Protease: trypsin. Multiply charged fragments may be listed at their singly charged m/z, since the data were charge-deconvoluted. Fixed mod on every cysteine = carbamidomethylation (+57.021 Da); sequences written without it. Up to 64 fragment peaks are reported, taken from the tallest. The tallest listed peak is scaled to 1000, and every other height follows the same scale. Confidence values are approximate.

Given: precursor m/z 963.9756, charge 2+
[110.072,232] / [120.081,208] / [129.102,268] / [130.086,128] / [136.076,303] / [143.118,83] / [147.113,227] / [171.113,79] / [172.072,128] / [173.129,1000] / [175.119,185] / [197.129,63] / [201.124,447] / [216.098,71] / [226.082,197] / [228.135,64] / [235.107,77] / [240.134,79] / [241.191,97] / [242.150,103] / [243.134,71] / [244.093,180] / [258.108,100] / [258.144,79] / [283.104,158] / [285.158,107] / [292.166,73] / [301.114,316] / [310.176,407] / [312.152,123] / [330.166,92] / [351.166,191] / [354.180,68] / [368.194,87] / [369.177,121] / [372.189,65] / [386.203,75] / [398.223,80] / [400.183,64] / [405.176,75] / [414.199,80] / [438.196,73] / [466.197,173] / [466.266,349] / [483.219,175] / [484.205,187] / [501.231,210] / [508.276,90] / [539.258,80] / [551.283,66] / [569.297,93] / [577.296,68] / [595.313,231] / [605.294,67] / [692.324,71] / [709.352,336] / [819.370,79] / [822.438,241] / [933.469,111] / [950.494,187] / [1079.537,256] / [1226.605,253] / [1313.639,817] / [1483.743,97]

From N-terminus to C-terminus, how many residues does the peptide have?
Residues: 17.

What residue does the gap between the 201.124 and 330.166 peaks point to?
Difference 129.042, in line with glutamate (E) (residue mass 129.043).

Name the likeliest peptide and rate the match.
SIENGISFEQLNEGVYK
Confidence: almost certain, 99%

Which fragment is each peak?
120.081: immonium F, 129.102: y1-H2O, 130.086: y1-NH3, 136.076: immonium Y, 143.118: internal-GI-CO, 147.113: y1, 171.113: internal-GI, 172.072: internal-NG, 173.129: a2, 201.124: b2, 216.098: internal-EN-CO, 226.082: internal-EN-H2O, 228.135: internal-LN, 235.107: internal-SF, 240.134: internal-GIS-H2O, 242.150: internal-QL, 243.134: internal-IE, 244.093: internal-EN, 258.108: internal-EQ, 258.144: internal-GIS, 283.104: internal-ENG-H2O, 285.158: internal-NGI, 292.166: y2-H2O, 301.114: internal-ENG, 310.176: y2, 312.152: b3-H2O, 330.166: b3, 372.189: internal-NGIS, 400.183: internal-NEGV, 405.176: internal-FEQ, 414.199: internal-IENG, 466.266: y4, 483.219: b5-H2O, 484.205: b5-NH3, 501.231: b5, 577.296: y5-H2O, 595.313: y5, 605.294: y10-NH3^2, 692.324: y6-NH3, 709.352: y6, 822.438: y7, 933.469: y8-NH3, 950.494: y8, 1079.537: y9, 1226.605: y10, 1313.639: y11, 1483.743: y13

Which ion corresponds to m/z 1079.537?
m/z 1079.537 represents y9, namely the last 9 residues (EQLNEGVYK), charge 1+.

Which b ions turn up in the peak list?
b2, b3 and b5.

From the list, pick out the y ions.
y1, y2, y4, y5, y6, y7, y8, y9, y10, y11 and y13.

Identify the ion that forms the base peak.
You are looking at a2 at m/z 173.129, which corresponds to the first 2 residues (SI), charge 1+, minus CO.